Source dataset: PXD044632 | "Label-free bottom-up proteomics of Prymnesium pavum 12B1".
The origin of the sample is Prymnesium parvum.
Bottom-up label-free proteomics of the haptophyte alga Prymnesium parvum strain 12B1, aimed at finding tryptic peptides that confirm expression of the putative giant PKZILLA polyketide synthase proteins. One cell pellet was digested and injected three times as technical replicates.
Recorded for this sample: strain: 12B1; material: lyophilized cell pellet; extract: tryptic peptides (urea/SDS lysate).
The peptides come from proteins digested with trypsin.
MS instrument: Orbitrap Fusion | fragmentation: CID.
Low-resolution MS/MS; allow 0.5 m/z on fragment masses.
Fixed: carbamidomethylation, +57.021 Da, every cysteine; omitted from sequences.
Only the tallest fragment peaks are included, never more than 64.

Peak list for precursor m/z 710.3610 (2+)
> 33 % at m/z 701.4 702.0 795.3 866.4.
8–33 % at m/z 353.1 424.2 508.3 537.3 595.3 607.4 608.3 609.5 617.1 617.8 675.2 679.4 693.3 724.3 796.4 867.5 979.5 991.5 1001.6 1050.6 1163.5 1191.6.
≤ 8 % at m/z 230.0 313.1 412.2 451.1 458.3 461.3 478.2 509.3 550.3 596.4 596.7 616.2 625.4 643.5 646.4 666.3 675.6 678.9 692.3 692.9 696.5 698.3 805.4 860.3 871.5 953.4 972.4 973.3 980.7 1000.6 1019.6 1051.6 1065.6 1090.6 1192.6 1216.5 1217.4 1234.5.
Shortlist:
#1 QQIALAAESGFER 99%
Monoisotopic mass: 1418.7154 Da
Precursor mass error: -5.6 ppm
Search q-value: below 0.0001
Source protein: K Homology domain-containing protein (AB1Y20_013767, A0AB34IGE5)
Measured neutral mass: 1418.707 Da
Order not fixed by the main ion series: F11-R13
Ion assignments: prec-H2O^2+ (701.4) | y7 (795.3) | y8 (866.4) | b4-NH3 (424.2) | y6 (724.3) | b5-NH3 (537.3) | y5 (595.3) | y9 (979.5) | b6-NH3 (608.3) | y10 (1050.6) | y7 M+1 (796.4) | y8 M+1 (867.5) | b7-NH3 (679.4) | y4 (508.3) | b3-NH3 (353.1) | b6-H2O (607.4) | y11 (1163.5) | b7 (696.5) | b6 (625.4) | y5 M+1 (596.4) | y3 (451.1) | y10 M+1 (1051.6) | y12^2+ (646.4)